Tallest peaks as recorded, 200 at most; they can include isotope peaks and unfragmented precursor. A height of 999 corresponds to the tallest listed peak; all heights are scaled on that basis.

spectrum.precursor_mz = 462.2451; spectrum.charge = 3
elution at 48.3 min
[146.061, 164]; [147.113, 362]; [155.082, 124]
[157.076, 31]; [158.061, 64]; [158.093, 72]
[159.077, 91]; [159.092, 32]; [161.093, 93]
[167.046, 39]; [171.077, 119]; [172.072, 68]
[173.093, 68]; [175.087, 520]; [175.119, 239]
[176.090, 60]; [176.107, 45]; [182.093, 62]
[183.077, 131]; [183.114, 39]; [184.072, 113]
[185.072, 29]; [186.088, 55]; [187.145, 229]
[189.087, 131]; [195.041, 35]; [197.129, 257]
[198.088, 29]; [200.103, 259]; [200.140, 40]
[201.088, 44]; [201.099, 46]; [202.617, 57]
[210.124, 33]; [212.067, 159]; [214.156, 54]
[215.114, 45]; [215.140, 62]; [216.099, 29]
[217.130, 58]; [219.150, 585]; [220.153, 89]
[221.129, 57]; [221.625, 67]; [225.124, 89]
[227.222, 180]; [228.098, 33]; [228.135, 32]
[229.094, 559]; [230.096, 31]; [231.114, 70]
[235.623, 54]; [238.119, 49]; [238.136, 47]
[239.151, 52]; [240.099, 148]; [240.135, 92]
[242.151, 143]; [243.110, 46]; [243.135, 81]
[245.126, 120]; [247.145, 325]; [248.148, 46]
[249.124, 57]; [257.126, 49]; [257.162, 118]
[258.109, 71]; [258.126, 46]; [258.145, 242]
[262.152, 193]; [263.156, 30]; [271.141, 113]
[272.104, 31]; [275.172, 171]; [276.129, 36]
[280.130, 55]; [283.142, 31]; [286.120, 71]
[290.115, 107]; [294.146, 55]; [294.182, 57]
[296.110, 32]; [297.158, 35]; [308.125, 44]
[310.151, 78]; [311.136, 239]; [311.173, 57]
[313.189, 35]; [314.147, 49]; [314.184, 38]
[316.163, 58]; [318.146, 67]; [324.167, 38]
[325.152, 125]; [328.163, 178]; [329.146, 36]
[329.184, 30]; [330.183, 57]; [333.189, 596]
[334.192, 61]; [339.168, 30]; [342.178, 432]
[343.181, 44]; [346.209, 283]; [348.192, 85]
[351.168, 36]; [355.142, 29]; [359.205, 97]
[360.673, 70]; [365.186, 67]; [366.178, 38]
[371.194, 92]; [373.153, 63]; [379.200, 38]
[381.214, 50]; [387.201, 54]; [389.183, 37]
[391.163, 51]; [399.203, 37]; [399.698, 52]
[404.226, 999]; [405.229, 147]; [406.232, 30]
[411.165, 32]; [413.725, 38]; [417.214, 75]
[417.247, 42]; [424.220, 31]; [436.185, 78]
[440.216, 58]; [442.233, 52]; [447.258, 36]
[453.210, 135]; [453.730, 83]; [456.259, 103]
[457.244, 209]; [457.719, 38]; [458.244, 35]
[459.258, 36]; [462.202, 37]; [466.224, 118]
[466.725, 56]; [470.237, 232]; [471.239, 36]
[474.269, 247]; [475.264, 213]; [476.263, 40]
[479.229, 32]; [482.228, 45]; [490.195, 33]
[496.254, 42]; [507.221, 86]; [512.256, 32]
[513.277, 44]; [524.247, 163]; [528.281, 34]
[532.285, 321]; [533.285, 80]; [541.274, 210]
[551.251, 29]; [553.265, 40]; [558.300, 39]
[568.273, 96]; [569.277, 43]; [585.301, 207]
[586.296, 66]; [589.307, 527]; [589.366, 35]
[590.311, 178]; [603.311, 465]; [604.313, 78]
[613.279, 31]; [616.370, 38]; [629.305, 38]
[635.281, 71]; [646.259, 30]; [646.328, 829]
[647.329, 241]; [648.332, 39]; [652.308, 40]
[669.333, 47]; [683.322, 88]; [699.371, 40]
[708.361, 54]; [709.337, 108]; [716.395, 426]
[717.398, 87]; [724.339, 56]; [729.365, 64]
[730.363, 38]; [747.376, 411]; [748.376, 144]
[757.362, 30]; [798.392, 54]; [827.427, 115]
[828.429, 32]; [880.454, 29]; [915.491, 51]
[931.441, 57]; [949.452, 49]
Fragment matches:
y1	147.113
a2	201.099
b2-NH3	212.067
b2	229.094
b2 13C	230.096
y2-H2O	257.162
y2-NH3	258.145
y2	275.172
internal EQA-H2O	311.136
internal LQA	313.189
a3	314.184
b3-H2O	324.167
b3-NH3	325.152
internal QAQ	328.163
internal EQA	329.146
y3-NH3	329.184
b3	342.178
b3 13C	343.181
y3	346.209
internal QLE	371.194
y7-H2O^2	413.725
internal AQLE	442.233
b4-NH3	453.210
y4-H2O	456.259
y4-NH3	457.244
y4-NH3 13C	458.244
b4	470.237
b4 13C	471.239
y4	474.269
y9-H2O^2	513.277
b5-NH3	524.247
b5	541.274
y5-H2O	585.301
y5	603.311
y5 13C	604.313
b6-NH3	652.308
b6	669.333
y6-NH3	699.371
y6	716.395
y6 13C	717.398
y7-NH3	827.427
y7-NH3 13C	828.429
y8	915.491
Candidate: NNLQAQLEQAQK - near certain, 99%
Chemical formula: C57H97N19O21
Bonds covered: 10 of 11
Species: Danio rerio
Neutral mass: 1383.713 Da

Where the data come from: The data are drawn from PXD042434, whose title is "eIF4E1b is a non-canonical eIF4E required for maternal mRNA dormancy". Sample source (organism): Danio rerio. Proteolysis: trypsin. Spectra were acquired by HCD fragmentation.